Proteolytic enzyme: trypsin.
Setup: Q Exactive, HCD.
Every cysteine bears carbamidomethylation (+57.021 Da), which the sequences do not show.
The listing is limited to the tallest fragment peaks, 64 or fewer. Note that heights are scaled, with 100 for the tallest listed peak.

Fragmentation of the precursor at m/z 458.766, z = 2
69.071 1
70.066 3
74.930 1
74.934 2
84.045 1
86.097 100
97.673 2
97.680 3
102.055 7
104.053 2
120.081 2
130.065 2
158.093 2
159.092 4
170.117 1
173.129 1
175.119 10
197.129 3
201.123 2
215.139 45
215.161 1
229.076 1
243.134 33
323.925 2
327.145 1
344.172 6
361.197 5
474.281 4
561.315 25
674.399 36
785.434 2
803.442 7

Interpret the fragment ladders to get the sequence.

The precursor m/z of 458.766 at charge 2+ translates to a neutral mass of 915.517 Da.

y series, C-terminal end first, starting from the mass of water plus a proton (19.018):
y1 175.119: +156.101 = R
y2 361.197: +186.078 = W
y3 474.281: +113.084 = L/I
y4 561.315: +87.034 = S
y5 674.399: +113.084 = L/I
y6 803.442: +129.043 = E
Last y ion to MH+: 113.08 = L/I

For the matched peptide, LEISLWR, the calculated mass is 915.518 Da. The masses do not tell L from I, so that choice is not read from the ladders.

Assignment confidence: very high, 99%
Fragment annotation: 86.10 -> Imm-L/I, 215.14 -> a2, 674.40 -> y5, 243.13 -> b2, 561.32 -> y4, 175.12 -> y1, 102.06 -> Imm-E, 803.44 -> y6, 344.17 -> y2-NH3, 361.20 -> y2, 159.09 -> Imm-W, 474.28 -> y3, 785.43 -> y6-H2O, 201.12 -> internal IS, 158.09 -> y1-NH3, 173.13 -> internal IS-CO, 84.05 -> Imm-E-H2O